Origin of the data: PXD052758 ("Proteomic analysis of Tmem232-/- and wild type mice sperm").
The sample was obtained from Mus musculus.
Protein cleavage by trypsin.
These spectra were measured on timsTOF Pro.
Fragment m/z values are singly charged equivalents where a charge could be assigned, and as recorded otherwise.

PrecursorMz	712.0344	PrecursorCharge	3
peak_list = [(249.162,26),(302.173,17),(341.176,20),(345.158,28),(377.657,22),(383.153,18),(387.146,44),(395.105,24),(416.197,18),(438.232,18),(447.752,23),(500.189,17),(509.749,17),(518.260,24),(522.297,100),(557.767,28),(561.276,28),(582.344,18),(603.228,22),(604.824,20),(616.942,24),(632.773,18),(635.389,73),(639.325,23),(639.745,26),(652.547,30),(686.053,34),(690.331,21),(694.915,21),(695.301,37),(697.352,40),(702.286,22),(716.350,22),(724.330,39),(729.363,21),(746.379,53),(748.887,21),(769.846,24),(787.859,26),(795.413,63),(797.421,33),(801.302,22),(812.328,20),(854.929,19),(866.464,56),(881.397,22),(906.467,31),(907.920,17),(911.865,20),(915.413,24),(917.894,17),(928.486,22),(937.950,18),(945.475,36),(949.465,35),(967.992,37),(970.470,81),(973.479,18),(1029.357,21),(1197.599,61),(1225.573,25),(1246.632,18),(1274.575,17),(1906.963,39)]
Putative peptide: LNPHVHLVGDDAAC[Carbamidomethyl]IAYIR (85%)
Formula: C94H148N28O27S; Mass error: +1.1 ppm; Backbone bonds with an ion: 6 of 18; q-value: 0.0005; From protein: Calcium/calmodulin-dependent protein kinase type II subunit delta (Camk2d, Q6PHZ2); Species: Mus musculus; Precursor neutral mass: 2133.081 Da; Peptide ends: one end was not made by the enzyme
Fragment annotation: b6-NH3²⁺ = 341.176, AC[Carbamidomethyl]I internal = 345.158, AAC[Carbamidomethyl]I internal = 416.197, y9-NH3²⁺ = 518.260, y4 = 522.297, y5 = 635.389, y6 = 795.413, y7 = 866.464, y17-NH3²⁺ = 945.475, b11 = 1197.599, y17 = 1906.963